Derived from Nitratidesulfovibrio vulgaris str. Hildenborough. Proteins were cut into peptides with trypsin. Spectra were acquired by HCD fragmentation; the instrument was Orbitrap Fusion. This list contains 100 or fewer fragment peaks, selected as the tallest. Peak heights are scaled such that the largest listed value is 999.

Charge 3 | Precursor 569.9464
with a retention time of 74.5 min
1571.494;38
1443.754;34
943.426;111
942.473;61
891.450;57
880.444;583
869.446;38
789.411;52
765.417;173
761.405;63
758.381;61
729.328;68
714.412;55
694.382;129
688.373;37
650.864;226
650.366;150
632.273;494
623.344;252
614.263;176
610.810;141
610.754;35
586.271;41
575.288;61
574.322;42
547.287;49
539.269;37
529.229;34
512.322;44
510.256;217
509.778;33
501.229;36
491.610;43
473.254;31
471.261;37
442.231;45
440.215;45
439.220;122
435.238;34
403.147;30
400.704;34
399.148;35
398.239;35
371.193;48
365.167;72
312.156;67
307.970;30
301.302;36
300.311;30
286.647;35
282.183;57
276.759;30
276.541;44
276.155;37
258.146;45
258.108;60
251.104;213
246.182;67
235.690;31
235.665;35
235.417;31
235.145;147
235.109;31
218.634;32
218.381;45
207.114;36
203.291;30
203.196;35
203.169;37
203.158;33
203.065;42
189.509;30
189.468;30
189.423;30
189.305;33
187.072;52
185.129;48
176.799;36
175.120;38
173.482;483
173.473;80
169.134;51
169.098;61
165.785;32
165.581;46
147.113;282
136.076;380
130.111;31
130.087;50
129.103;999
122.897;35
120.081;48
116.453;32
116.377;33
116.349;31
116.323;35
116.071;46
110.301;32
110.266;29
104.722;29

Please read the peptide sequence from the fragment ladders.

Since the precursor at m/z 569.9464 has charge 3+, its neutral mass is 1706.817 Da.

y ladder from the C-terminus, baseline water + proton = 19.018:
y1 147.113: +128.095 = K
y2 276.155: +129.042 = E
y3 439.220: +163.065 = Y
y4 510.256: +71.036 = A
y5 623.344: +113.088 = L/I
y6 694.382: +71.038 = A
y7 765.417: +71.035 = A
y8 880.444: +115.027 = D
From the last y ion up to MH+: 827.38 = an unassigned stretch

b ions: N-terminus first, starting mass one proton (1.007):
b(n) 632.273: +631.266 = an unassigned stretch
b(n) 729.328: +97.055 = P
b(n) 943.426: +214.098 = a gap that may be D + V (this step gives no order)

Joining the ladders at b 729.328 and y 880.444: 99.06 = V

From these steps alone: <gap 631.266>PVDAALAYEK. Read L as L or I.

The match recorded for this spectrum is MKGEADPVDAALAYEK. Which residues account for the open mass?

MKGEAD accounts for the 631.266 gap (calc. 631.264).
The peptide's calculated mass is 1706.819 Da.

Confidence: 99%
Peak identities:
- 129.103: y1-H2O
- 130.087: y1-NH3
- 136.076: immonium Y
- 147.113: y1
- 258.108: internal-GEA
- 258.146: y2-H2O
- 276.155: y2
- 312.156: internal-DPV
- 365.167: b7^2
- 371.193: internal-DAAL
- 439.220: y3
- 510.256: y4
- 614.263: b6-H2O
- 623.344: y5
- 632.273: b6
- 694.382: y6
- 729.328: b7
- 765.417: y7
- 880.444: y8
- 943.426: b9